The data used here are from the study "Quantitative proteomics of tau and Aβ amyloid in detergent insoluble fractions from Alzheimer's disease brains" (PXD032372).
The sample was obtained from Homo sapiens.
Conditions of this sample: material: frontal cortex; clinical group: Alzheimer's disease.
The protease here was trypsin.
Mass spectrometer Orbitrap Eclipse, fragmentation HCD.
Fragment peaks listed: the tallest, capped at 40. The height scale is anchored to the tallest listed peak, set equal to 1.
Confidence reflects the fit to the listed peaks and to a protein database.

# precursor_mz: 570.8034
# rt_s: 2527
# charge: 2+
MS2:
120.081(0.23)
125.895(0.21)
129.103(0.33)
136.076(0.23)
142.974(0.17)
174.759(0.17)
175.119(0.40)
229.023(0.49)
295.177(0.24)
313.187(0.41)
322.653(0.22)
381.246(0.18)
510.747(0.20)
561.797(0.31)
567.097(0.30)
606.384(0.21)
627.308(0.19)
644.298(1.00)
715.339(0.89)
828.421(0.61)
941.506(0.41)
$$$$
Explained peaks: y1 at 175.119, b3-H2O at 295.177, b3 at 313.187, y6^2+ at 322.653, precursor-H2O^2+ at 561.797, y6 at 644.298, y7 at 715.339, y8 at 828.421, y9 at 941.506
Leading candidate: QALIAPGDAER
Match probability: 99%
Monoisotopic mass: 1139.5935 Da; Error: -1.1 ppm; Intensity explained: 61%; Backbone bonds with an ion: 5 of 10; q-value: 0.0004; Species: Homo sapiens; Precursor neutral mass: 1139.592 Da; Order not fixed by the main ion series: Q1-A2, P6-E10